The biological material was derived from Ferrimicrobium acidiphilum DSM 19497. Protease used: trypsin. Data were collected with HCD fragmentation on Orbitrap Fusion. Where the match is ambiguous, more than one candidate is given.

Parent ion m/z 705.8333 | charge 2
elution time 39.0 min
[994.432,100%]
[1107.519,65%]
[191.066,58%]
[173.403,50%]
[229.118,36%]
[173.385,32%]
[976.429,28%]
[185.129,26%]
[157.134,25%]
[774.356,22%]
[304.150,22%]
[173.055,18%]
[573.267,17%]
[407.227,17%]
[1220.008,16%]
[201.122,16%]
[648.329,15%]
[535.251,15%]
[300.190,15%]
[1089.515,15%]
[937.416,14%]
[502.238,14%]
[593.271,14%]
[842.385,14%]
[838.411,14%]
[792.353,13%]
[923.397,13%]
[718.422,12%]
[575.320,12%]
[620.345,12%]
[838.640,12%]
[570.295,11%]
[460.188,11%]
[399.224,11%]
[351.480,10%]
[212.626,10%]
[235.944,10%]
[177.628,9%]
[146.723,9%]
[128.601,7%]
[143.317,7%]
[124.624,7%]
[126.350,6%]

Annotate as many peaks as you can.
  191.066 y2 +DG
  304.150 y3 +I
  838.411 y9
  185.129 b2 +AI
  502.238 b5 +MDA
  573.267 b6 +A
  774.356 b9 +SGG
  937.416 b10 +Y
  994.432 b11 +G
  1107.519 b12 +L
  173.055 y2-H2O
  399.224 y4-H2O
  976.429 b11-H2O
  1089.515 b12-H2O
  157.134 a2
  201.122 int ID-CO
  229.118 int ID

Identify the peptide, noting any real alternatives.
1) AIMDAASGGYGLIDG (0.99)

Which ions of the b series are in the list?
b2, b5, b6, b9, b10, b11 and b12.

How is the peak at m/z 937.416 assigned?
The peak at m/z 937.416 is b10: the first 10 residues (AIMDAASGGY), charge 1+.